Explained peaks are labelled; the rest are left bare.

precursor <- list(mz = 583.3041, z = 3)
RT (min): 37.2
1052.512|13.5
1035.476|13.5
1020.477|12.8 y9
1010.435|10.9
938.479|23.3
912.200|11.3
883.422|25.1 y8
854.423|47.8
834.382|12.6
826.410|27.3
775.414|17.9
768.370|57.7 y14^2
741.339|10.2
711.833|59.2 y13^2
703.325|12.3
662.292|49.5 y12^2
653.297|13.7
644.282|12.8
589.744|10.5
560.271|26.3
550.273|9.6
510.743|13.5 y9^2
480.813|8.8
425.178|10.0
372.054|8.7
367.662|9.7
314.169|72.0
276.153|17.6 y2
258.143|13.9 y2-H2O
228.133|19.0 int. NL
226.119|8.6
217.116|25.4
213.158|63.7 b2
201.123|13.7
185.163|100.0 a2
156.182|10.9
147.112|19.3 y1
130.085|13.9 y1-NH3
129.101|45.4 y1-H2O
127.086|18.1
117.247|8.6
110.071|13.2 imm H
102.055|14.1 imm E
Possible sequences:
1) VLIVSDTHGHEGNLEK (prob. 0.99)
Molecular formula: C75H122N22O26 | Matched intensity: 53% | Bonds covered: 7 of 15 | Protein match: Phosphoesterase (GXM18_10430, A0ABX6J9A6) | Position in protein: 3-18 | Observed mass: 1746.890 Da | Order taken from the database: V1-L2, S5-T7, G9-L14

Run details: The biological material was derived from Blautia producta ATCC 27340 = DSM 2950. Proteins were subjected to digestion with trypsin. The spectra were recorded with HCD fragmentation.